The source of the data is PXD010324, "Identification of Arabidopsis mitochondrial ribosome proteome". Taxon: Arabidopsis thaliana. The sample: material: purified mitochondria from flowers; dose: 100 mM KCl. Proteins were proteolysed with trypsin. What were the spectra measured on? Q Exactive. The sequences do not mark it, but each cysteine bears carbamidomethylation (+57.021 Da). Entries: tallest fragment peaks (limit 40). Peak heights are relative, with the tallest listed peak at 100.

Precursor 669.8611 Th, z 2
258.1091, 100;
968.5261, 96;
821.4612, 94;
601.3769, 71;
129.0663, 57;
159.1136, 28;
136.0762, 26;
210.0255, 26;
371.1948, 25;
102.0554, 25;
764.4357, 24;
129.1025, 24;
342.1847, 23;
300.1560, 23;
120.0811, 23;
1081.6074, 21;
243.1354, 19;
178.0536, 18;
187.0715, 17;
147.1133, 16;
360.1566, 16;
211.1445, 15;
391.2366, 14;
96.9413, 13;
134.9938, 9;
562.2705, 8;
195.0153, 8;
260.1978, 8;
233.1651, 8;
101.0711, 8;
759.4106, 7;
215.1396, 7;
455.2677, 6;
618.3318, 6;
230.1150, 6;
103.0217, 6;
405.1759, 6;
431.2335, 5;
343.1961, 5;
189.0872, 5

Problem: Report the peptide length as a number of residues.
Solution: It contains 12 residues.

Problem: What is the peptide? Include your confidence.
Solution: AGELFGYPLMIK
Assignment confidence: 99%

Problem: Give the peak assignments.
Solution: {"a2+": 101.07, "immonium E": 102.06, "immonium F": 120.08, "b2+": 129.07, "y1-H2O+": 129.10, "immonium Y": 136.08, "y1+": 147.11, "int. GE": 187.07, "int. PL": 211.14, "int. EL-CO": 215.14, "a3+": 230.12, "int. EL": 243.14, "b3+": 258.11, "y2+": 260.20, "int. GEL": 300.16, "int. PLM": 342.18, "a4+": 343.20, "b4+": 371.19, "y3+": 391.24, "int. GYPL": 431.23, "int. PLMI": 455.27, "y5+": 601.38, "y6+": 764.44, "y7+": 821.46, "y8+": 968.53, "y9+": 1081.61}

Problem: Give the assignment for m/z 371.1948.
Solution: mz=371.1948; ion=b4+; description=the first 4 residues (AGEL), charge 1+

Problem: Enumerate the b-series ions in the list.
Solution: b2, b3 and b4.

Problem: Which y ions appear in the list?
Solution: y1, y2, y3, y5, y6, y7, y8 and y9.